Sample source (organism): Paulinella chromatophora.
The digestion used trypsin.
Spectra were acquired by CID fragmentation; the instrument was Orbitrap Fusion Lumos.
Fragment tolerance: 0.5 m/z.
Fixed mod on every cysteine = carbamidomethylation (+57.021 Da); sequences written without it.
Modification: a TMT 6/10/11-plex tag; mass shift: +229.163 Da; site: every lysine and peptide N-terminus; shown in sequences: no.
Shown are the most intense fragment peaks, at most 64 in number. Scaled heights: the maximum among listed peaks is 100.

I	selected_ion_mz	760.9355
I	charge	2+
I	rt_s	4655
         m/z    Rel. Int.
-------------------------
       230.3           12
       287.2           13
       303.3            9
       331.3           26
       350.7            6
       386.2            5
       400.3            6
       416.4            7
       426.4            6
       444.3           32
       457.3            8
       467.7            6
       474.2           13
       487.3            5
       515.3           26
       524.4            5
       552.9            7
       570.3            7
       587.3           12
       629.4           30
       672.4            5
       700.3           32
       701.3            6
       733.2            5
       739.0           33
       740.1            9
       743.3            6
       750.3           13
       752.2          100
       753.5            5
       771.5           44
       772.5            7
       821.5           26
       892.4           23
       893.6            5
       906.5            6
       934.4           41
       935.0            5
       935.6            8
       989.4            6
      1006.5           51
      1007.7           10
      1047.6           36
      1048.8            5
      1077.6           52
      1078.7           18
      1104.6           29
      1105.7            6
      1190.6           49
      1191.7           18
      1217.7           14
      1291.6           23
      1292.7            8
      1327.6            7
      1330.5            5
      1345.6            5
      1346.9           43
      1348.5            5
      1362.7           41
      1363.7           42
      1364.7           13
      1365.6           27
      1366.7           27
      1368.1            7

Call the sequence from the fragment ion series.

The neutral mass is 1519.856 Da for the 2+ precursor at m/z 760.9355.

The y series is read from the C-terminus and starts from water plus a proton (19.018):
y? 474.2: +455.2 = a gap, left open
y? 587.3: +113.1 = L/I
y? 750.3: +163.0 = Y
y? 821.5: +71.2 = A
y? 892.4: +70.9 = A
y? 1006.5: +114.1 = N
y? 1077.6: +71.1 = A
y? 1190.6: +113.0 = L/I
The gap from the last y ion to the whole peptide (MH+) is 330.3, which corresponds to T with the terminal +229.16

Reading the b ions from the N-terminus, with a proton (1.007) as the start:
b1 331.3: +330.3 = T with the terminal +229.16
b2 444.3: +113.0 = L/I
b3 515.3: +71.0 = A
b4 629.4: +114.1 = N
b5 700.3: +70.9 = A
b6 771.5: +71.2 = A
b7 934.4: +162.9 = Y
b8 1047.6: +113.2 = L/I
b9 1104.6: +57.0 = G
b10 1217.7: +113.1 = L/I
b11 1346.9: +129.2 = E
Last b ion to whole peptide (MH+, less water): 156.0 = R

TLANAAYLGIER, calculated mass 1519.856 Da, is the peptide that was matched. The ladders do not distinguish L from I.

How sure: high, 99%
Peak assignments: 287.2 is y2-NH3, 303.3 is a1, 331.3 is b1, 400.3 is y3-NH3, 416.4 is a2, 426.4 is b2-H2O, 444.3 is b2, 457.3 is y4-NH3, 474.2 is y4, 487.3 is a3, 515.3 is b3, 570.3 is y5-NH3, 587.3 is y5, 629.4 is b4, 672.4 is a5, 700.3 is b5, 701.3 is b5 isotope, 750.3 is y6, 752.2 is p-H2O^2, 753.5 is b6-H2O, 771.5 is b6, 772.5 is b6 isotope, 821.5 is y7, 892.4 is y8, 893.6 is y8 isotope, 906.5 is a7, 934.4 is b7, 989.4 is y9-NH3, 1006.5 is y9, 1047.6 is b8, 1077.6 is y10, 1078.7 is y10 isotope, 1104.6 is b9, 1105.7 is b9 isotope, 1190.6 is y11, 1191.7 is y11 isotope, 1217.7 is b10, 1346.9 is b11